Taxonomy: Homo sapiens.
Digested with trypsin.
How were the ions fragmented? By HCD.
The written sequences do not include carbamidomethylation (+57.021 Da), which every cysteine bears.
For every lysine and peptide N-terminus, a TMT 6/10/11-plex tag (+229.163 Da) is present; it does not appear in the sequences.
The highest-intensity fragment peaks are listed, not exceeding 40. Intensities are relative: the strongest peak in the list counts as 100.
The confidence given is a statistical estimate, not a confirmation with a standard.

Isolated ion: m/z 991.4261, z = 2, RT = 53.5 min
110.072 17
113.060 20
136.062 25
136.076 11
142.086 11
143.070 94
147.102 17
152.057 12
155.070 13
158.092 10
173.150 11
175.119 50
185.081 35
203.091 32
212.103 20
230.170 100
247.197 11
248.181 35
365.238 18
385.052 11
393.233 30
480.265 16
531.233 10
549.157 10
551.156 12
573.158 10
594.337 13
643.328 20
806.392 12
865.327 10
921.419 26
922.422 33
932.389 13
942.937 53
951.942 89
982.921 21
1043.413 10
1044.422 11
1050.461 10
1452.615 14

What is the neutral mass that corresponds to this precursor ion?
The m/z less the proton mass (1.00728), all multiplied by 2, is 1980.838 Da.

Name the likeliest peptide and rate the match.
YSYYDESQGEIY(+79.97)R (prob. 99%)

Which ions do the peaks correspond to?
y1 +R at 175.119; y3 +IY(+79.97) at 531.233; y7 at 932.389; b1 +Y at 393.233; b2 +S at 480.265; b3 +Y at 643.328; b4 +Y at 806.392; b5 +D at 921.419; b6 +E at 1050.461; y1-NH3 at 158.092; y8-H2O at 1043.413; a1 at 365.238; Y immonium at 136.076; whole tag at 230.170; y8-H2O M+1 at 1044.422

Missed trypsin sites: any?
The peptide contains none.

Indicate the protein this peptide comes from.
Protein MEMO1 (MEMO1, Q9Y316), residues 199 to 211.